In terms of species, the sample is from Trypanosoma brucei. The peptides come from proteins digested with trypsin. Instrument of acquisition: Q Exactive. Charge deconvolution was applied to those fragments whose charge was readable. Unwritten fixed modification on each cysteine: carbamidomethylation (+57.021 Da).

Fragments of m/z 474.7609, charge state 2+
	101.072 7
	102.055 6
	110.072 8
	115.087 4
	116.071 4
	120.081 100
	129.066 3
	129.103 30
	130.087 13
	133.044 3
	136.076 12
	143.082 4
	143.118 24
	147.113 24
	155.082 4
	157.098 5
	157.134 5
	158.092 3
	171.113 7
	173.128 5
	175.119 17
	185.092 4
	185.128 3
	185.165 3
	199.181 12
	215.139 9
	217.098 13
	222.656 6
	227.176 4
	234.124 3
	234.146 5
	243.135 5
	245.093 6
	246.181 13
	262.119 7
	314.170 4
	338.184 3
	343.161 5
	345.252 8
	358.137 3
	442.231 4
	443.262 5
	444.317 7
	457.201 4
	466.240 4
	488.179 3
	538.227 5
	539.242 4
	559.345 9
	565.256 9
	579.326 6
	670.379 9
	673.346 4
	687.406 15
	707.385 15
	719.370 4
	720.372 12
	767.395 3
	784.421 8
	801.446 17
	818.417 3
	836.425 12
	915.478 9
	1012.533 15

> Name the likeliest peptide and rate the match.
{"FNQDVVVK": 0.99}

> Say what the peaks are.
* 120.081 = Imm-F
* 129.103 = y1-H2O
* 147.113 = y1
* 801.446 = y7
* 687.406 = y6
* 130.087 = y1-NH3
* 246.181 = y2
* 559.345 = y5
* 670.379 = y6-NH3
* 345.252 = y3
* 784.421 = y7-NH3
* 262.119 = b2
* 444.317 = y4
* 101.072 = Imm-Q
* 245.093 = b2-NH3
* 343.161 = internal QDV
* 442.231 = internal QDVV
* 314.170 = internal DVV
* 457.201 = internal NQDV
* 234.124 = a2
* 488.179 = b4-NH3
* 358.137 = internal NQD